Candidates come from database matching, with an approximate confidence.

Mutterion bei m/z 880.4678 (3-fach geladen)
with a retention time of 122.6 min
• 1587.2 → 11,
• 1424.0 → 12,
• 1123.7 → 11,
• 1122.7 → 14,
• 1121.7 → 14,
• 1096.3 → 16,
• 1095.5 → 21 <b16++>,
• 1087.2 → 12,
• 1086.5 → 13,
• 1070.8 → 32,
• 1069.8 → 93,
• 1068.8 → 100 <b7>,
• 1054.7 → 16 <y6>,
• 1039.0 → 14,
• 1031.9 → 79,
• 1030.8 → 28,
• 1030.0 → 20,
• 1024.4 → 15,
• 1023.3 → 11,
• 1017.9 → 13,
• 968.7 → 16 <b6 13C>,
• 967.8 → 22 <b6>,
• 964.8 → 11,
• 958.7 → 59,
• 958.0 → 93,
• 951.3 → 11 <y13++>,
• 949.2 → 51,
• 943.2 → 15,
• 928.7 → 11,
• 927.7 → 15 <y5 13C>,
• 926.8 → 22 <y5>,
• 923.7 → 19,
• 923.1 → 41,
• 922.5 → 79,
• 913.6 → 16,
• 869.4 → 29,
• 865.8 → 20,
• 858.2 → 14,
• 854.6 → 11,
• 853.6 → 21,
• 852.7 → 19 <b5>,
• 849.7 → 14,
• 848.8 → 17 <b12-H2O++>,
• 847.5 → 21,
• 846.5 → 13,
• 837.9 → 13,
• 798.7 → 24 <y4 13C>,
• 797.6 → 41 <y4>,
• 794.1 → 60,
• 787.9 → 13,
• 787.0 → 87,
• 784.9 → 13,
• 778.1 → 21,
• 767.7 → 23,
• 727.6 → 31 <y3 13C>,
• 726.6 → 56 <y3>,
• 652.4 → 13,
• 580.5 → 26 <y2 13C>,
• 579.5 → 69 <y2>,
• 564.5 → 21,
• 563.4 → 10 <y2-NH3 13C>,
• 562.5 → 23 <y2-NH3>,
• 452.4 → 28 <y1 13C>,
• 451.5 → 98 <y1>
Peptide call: (tmtpro)-SIFSLDTPEQYQEAFQK(tmtpro)
Match confidence: very high
Formula: C108[13C]14H185N23[15N]4O37
Monoisotopic mass: 2638.3776 Da
Precursor mass error: +1.5 ppm
Share of listed intensity explained: 35%
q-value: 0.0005
Protein: Gem-associated protein 5 (GEMIN5, Q8TEQ6)
Residues the ladder does not order: S1-S4, P8-Y11

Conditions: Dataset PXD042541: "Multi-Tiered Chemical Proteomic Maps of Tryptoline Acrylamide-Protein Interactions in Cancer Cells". Species: Homo sapiens. The sample: strain: Ramos; material: cells. enzyme=trypsin. Peptide fragmentation: CID. The fragment scans are low resolution (about ±0.5 m/z).